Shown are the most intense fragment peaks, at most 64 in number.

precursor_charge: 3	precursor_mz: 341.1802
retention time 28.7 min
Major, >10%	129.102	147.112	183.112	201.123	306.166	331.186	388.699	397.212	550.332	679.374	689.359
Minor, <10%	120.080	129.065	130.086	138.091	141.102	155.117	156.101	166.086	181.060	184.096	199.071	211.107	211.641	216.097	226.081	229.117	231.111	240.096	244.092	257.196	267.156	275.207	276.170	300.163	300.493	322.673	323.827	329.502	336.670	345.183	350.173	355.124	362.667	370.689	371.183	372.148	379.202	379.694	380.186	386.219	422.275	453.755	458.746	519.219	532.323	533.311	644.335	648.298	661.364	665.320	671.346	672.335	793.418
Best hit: DLNEQFKK
Confidence: 99%
Close rivals: none found
Modified residues: none
Calculated monoisotopic mass: 1020.5240 Da
Mass error: -5.1 ppm
Organism: Homo sapiens
Order not fixed by the main ion series: none
Marked peaks: 201.12 [a2]; 397.21 [y6++]; 129.10 [y1-H2O]; 331.19 [y5-H2O++]; 388.70 [y6-NH3++]; 679.37 [y5]; 550.33 [y4]; 147.11 [y1]; 533.31 [y4-NH3]; 130.09 [y1-NH3]; 422.28 [y3]; 120.08 [immonium F]; 216.10 [int(NE-CO)]; 276.17 [int(FK)]; 275.21 [y2]; 661.36 [y5-H2O]; 244.09 [int(NE)]; 532.32 [y4-H2O]; 229.12 [b2]; 211.11 [b2-H2O]; 226.08 [int(NE-H2O)]; 372.15 [int(NEQ)]; 793.42 [y6]; 267.16 [y4-NH3++]; 453.76 [y7++]; 257.20 [y2-H2O]; 519.22 [int(NEQF)]; 211.64 [y3++]

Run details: The analysed material came from Homo sapiens. Protease: trypsin. How were the ions fragmented? By HCD.